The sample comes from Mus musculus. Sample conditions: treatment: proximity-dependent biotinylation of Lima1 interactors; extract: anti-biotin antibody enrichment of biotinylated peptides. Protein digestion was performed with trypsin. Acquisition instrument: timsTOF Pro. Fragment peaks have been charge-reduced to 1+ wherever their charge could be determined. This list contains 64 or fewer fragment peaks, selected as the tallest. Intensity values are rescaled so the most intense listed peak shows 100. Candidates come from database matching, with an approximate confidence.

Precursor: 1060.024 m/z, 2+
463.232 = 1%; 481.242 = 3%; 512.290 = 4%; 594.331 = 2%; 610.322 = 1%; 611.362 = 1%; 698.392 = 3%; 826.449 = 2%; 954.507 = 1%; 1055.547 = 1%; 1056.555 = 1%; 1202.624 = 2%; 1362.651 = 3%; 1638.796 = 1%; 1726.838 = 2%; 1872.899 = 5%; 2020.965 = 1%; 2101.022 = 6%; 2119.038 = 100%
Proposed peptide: VFFSLYC(cam)FTQQSVSHIR
P(correct): 99%
Mods: carbamidomethylation on C7; Molecular formula: C98H143N25O26S; Monoisotopic mass: 2118.0357 Da; Bonds covered: 11 of 16; Protein: Transport and Golgi organization protein 6 homolog (Tango6, Q8C3S2); Protein's organism: Mus musculus
Assigned peaks:
y4: 512.290
y5 +V: 611.362
y6 +S: 698.392
y7 +Q: 826.449
y8 +Q: 954.507
y9 +T: 1055.547
y10 +F: 1202.624
y11 +C(cam): 1362.651
y13 +LY: 1638.796
y15 +FS: 1872.899
b4: 481.242
b5 +L: 594.331
b4-H2O: 463.232
p: 2119.038
y9 M+1: 1056.555